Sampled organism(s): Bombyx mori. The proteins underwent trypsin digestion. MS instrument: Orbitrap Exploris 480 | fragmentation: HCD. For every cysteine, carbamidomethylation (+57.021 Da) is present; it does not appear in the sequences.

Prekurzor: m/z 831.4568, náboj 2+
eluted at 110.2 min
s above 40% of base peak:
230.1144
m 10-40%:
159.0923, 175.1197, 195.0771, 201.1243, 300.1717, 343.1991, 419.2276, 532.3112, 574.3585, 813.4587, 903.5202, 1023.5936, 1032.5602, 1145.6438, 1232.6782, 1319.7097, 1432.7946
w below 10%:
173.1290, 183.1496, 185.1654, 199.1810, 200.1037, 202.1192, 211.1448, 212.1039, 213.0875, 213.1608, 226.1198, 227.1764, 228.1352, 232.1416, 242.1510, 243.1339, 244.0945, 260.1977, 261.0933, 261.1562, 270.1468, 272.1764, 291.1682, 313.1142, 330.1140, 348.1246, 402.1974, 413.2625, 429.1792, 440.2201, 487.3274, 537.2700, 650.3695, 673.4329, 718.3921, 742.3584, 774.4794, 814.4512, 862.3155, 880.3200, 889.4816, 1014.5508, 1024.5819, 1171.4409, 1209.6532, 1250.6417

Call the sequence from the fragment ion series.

The neutral mass calculated from the precursor m/z 831.4568 and charge 2+ is 1660.899 Da.

y ions: C-terminus first, starting mass water plus a proton (19.018):
y2 260.1977: +241.1799 = a gap (could be K + L/I, in either order)
y4 487.3274: +227.1297 = a gap (could be A + R, or L/I + N, or Q + V, in either order)
y5 574.3585: +87.0311 = S
y6 673.4329: +99.0744 = V
y7 774.4794: +101.0465 = T
y8 903.5202: +129.0408 = E
y9 1032.5602: +129.0400 = E
y10 1145.6438: +113.0836 = L/I
y11 1232.6782: +87.0344 = S
y12 1319.7097: +87.0315 = S
y13 1432.7946: +113.0849 = L/I
Gap from the last y ion to MH+: 229.11 = a gap (could be Q + T, in either order)

b-ion ladder, read starting at the N-terminus, from a single proton (1.007):
b2 230.1144: +229.1071 = a gap (could be Q + T, in either order)
b3 343.1991: +113.0847 = L/I

Together the steps give (229.1071 Da)LSSLEETVS(227.1297 Da)(241.1799 Da), with each open stretch written as its mass. I and L are not distinguished.

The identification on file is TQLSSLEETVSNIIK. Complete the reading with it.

Gap 229.1071 -> TQ (229.106)
Gap 227.1297 -> NI (227.127)
Gap 241.1799 -> IK (241.179)
Peptide mass: 1660.888 Da (calculated).

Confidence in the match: very strong, 99%
Fragment annotation: 230.1144 [b2+]; 1319.7097 [y12+]; 1032.5602 [y9+]; 1432.7946 [y13+]; 1232.6782 [y11+]; 574.3585 [y5+]; 343.1991 [b3+]; 1145.6438 [y10+]; 903.5202 [y8+]; 201.1243 [LS internal]; 774.4794 [y7+]; 487.3274 [y4+]; 402.1974 [TVSN internal]; 260.1977 [y2+]; 173.1290 [LS-CO internal]; 202.1192 [a2+]; 212.1039 [b2-H2O+]; 742.3584 [b7-NH3+]; 673.4329 [y6+]; 242.1510 [QL internal]; 199.1810 [II-CO internal]; 228.1352 [NI internal]; 227.1764 [II internal]; 243.1339 [LE internal]; 1014.5508 [y9-H2O+]; 213.0875 [b2-NH3+]